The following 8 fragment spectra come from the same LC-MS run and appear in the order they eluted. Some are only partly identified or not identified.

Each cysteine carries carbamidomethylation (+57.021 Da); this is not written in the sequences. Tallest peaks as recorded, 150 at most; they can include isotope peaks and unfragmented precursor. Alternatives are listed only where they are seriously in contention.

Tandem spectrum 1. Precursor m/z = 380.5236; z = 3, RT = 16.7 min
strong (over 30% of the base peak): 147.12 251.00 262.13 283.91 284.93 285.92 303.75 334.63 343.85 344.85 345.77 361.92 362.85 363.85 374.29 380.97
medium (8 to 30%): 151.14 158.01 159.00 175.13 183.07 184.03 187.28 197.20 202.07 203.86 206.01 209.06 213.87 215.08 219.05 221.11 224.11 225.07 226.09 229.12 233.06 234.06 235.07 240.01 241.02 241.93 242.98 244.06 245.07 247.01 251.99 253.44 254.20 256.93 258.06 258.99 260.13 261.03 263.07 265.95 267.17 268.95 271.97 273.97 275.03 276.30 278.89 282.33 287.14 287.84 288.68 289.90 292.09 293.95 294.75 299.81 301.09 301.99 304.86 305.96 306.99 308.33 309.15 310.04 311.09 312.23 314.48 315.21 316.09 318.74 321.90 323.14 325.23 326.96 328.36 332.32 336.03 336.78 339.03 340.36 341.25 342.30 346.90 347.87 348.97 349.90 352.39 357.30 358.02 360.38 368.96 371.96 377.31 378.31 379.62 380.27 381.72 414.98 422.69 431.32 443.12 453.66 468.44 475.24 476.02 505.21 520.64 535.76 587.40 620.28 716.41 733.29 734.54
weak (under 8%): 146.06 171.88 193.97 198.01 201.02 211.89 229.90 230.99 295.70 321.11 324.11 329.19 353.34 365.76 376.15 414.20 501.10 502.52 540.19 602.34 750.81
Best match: not identified
Observed mass: 1138.549 Da

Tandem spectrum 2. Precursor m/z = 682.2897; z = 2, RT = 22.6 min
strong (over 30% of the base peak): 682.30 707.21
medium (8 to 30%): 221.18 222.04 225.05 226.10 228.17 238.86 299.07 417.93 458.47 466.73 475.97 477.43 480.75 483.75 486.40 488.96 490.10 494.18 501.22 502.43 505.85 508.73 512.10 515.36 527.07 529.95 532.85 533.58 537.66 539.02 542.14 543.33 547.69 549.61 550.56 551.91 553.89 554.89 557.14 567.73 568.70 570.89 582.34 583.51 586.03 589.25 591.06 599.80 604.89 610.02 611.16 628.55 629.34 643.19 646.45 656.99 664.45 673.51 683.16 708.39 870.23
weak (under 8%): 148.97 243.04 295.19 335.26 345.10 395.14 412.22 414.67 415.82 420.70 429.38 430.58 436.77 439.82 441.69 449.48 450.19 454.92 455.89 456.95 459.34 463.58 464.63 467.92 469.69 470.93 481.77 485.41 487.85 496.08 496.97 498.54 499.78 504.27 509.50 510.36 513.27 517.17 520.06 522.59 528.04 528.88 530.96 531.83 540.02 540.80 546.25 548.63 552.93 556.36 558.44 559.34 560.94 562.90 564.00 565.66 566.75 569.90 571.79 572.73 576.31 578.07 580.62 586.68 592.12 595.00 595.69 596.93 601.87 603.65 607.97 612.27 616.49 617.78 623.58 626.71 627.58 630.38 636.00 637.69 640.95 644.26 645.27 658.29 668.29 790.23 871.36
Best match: unknown
Observed mass: 1362.565 Da

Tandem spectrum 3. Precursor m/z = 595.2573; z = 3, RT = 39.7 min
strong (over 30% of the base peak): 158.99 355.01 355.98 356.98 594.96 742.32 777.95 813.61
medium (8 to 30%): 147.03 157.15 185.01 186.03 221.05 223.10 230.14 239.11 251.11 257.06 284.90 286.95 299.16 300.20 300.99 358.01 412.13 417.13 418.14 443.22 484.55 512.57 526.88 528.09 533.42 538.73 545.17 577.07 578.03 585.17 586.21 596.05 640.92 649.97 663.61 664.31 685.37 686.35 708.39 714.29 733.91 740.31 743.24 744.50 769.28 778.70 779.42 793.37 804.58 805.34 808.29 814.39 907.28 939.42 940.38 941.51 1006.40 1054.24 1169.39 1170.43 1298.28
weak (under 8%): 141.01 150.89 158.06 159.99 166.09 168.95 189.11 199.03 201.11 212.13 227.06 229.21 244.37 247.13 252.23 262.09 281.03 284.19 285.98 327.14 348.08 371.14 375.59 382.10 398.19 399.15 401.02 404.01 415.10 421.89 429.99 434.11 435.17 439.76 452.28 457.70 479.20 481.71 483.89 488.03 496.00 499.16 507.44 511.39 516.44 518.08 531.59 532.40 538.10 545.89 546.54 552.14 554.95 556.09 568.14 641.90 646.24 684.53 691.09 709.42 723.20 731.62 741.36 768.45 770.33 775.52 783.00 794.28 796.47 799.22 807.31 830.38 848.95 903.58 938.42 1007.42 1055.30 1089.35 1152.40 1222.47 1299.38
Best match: none found
Observed mass: 1782.750 Da

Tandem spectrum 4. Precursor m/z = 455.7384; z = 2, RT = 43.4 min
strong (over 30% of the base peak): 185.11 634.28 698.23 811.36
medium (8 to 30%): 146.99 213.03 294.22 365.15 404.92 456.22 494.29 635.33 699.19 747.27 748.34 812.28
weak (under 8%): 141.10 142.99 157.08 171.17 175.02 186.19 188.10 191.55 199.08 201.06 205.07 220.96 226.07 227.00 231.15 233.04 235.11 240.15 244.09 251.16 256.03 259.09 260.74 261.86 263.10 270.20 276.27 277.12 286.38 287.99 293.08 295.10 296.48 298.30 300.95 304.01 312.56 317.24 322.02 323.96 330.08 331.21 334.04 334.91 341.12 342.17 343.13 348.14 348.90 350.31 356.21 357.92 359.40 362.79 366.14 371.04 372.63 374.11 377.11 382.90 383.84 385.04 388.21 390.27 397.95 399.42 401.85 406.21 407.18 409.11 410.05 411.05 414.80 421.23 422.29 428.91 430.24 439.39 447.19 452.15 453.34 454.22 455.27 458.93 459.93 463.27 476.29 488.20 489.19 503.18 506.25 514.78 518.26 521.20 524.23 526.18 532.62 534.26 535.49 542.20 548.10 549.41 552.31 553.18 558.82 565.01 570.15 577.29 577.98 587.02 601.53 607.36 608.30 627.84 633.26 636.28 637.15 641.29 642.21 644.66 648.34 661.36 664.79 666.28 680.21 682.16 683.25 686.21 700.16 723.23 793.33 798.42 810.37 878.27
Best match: VLGM[Oxidation]EAFK 95%
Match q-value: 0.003
Observed mass: 909.462 Da
Fragment ions:
- y1, 146.99
- y2, 294.22
- y3, 365.15
- y4, 494.29
- y5, 641.29
- y6, 698.23
- y7, 811.36
- b2, 213.03
- b3, 270.20
- y3-NH3, 348.14
- y4-H2O, 476.29
- a2, 185.11
- y3 13C, 366.14
- y6 13C, 699.19
- y7 13C, 812.28

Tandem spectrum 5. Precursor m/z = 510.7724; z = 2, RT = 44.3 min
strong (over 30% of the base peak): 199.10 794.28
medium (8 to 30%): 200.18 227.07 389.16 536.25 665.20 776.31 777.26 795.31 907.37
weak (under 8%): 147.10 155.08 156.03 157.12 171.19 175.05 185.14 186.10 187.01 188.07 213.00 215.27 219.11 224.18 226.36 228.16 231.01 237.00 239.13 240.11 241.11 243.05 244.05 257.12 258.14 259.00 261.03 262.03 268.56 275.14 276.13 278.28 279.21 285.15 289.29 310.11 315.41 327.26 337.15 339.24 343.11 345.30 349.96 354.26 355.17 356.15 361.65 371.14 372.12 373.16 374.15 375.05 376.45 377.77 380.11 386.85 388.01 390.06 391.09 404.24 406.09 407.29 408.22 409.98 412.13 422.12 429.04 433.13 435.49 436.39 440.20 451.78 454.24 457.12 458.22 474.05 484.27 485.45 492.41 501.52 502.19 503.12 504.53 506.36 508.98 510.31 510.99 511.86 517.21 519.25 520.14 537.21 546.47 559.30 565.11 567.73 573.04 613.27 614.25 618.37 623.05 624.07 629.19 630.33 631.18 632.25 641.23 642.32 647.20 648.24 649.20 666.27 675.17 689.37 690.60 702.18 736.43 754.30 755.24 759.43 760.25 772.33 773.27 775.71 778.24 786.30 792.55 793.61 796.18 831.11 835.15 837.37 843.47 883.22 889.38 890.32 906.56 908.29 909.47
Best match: LIEEFNQK 95%
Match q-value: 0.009
Observed mass: 1019.530 Da
Fragment ions:
- y1, 147.10
- y2, 275.14
- y3, 389.16
- y4, 536.25
- y4(2+), 268.56
- y5, 665.20
- y6, 794.28
- y7, 907.37
- b2, 227.07
- y2-H2O, 257.12
- y2-NH3, 258.14
- y3-NH3, 372.12
- y4-NH3, 519.25
- y5-H2O, 647.20
- y5-NH3, 648.24
- y6-H2O, 776.31
- a2, 199.10
- y3-NH3 13C, 373.16
- y4 13C, 537.21
- y5-NH3 13C, 649.20
- y5 13C, 666.27
- y6 13C, 795.31
- y7 13C, 908.29

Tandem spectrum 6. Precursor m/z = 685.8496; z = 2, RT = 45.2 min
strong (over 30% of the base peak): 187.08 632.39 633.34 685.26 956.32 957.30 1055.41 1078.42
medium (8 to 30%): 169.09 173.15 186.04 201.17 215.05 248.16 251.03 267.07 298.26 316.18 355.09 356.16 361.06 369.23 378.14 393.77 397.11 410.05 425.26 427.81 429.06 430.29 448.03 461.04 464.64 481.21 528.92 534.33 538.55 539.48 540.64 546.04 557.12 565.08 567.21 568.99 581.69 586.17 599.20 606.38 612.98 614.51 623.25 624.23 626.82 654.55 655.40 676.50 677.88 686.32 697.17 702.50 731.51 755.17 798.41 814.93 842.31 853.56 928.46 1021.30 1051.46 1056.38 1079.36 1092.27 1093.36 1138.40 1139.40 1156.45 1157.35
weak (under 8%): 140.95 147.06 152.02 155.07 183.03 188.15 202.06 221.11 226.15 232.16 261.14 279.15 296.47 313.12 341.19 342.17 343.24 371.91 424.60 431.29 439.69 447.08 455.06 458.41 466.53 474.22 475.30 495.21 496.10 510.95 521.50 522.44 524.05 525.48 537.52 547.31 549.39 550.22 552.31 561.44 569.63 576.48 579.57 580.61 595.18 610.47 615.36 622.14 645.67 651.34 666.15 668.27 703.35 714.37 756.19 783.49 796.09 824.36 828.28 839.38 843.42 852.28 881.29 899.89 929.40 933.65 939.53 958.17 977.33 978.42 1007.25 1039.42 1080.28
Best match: TLTVNSTSAYTGR 98%
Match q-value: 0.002
Observed mass: 1369.685 Da
Fragment ions:
- y2, 232.16
- y4, 496.10
- y5, 567.21
- y7, 755.17
- y7(2+), 378.14
- y8, 842.31
- y9, 956.32
- y10, 1055.41
- y11, 1156.45
- b2, 215.05
- b3, 316.18
- b11, 1139.40
- y8-H2O, 824.36
- b4-H2O, 397.11
- b6-NH3, 599.20
- a2, 187.08
- y7 13C, 756.19
- y8 13C, 843.42
- y9 13C, 957.30
- y10 13C, 1056.38
- y11 13C, 1157.35

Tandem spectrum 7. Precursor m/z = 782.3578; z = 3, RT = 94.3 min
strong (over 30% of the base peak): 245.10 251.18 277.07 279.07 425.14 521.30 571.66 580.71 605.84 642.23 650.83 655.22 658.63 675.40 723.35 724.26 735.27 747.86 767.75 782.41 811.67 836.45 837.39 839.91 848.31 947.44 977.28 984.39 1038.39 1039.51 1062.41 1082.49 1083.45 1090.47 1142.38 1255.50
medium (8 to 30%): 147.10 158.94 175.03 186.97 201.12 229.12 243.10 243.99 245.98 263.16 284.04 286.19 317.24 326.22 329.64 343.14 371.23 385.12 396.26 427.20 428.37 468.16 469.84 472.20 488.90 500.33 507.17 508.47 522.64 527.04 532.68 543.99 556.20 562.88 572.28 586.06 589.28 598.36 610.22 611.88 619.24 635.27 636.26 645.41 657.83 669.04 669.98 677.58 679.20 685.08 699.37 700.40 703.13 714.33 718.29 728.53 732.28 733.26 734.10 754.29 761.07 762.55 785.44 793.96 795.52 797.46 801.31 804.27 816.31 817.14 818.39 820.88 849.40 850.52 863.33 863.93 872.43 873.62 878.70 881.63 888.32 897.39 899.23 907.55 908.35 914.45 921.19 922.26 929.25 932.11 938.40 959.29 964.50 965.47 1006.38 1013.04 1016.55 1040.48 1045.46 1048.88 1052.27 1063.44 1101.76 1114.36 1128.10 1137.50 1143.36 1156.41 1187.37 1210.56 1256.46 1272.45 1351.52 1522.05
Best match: none found
Observed mass: 2344.052 Da

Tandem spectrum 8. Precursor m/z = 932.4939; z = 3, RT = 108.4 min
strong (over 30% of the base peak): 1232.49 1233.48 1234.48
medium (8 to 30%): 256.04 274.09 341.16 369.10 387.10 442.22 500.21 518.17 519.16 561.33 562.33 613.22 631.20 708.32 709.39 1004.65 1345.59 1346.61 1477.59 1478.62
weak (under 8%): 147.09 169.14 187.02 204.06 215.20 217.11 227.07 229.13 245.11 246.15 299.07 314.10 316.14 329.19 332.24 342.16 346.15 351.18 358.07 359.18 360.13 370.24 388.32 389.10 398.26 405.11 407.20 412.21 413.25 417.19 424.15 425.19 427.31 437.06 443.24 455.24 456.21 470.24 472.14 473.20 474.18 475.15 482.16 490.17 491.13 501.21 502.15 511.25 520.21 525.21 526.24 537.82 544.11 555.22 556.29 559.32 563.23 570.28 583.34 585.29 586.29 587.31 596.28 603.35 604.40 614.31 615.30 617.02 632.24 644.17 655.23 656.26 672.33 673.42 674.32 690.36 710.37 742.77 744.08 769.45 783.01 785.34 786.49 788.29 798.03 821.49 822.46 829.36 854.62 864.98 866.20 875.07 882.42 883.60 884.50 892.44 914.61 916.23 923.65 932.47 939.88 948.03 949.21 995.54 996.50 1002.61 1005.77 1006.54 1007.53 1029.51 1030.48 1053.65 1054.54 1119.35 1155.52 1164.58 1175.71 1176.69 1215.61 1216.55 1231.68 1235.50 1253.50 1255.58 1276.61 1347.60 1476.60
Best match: not identified
Observed mass: 2794.460 Da

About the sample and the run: Organism: Filifactor alocis. Sample conditions: material: cells; medium: fastidious anaerobe agar; time: 3 days; extract: tryptic digest (PreOmics iST). The digestion used trypsin. Spectra were recorded on Orbitrap Fusion using HCD fragmentation. Fragment masses are of low resolution, good to about 0.5 m/z.